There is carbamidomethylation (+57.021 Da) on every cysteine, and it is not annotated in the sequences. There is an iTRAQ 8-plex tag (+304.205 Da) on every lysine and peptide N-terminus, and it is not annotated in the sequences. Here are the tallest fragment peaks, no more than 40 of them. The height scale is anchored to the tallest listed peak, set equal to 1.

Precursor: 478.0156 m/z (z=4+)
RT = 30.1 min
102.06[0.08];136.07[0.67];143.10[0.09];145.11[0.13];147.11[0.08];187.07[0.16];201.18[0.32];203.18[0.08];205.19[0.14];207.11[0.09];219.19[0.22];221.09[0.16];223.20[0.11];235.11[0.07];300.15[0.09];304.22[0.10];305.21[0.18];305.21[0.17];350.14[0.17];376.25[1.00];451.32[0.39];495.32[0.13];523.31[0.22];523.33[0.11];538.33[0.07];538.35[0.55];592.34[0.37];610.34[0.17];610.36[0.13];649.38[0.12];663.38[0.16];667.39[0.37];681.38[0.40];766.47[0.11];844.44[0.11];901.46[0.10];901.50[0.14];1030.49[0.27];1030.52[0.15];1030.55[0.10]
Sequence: AFSAYGEIVESK
Posterior probability: 0.90
Mods: only the fixed ones
Formula: C73[13C]14H137N19[15N]2O26
Precursor error: -6.3 ppm
Matched intensity: 72%
Bond coverage: 11 of 11
Interpreted peaks:
ion	m/z
E immonium	102.06
Y immonium	136.07
int(GE)	187.07
int(FS-CO)	207.11
int(YG)	221.09
int(FS)	235.11
int(GEI)	300.15
whole tag	305.21
int(YGE)	350.14
b(1)	376.25
y(1)	451.32
a(2)	495.32
b(2)	523.31
y(2)	538.35
b(3)-H2O	592.34
b(3)	610.36
y(3)-H2O	649.38
b(4)-H2O	663.38
y(3)	667.39
b(4)	681.38
y(4)	766.47
b(5)	844.44
b(6)	901.46
b(7)	1030.52

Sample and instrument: The sample was sourced from Arachis hypogaea. The sample: run type: fraction series; material: shell; extract: high-pH reversed-phase peptide fraction; itraq channels: mixed treatment conditions. Peptides were generated by digestion with trypsin. The instrument was TripleTOF 5600.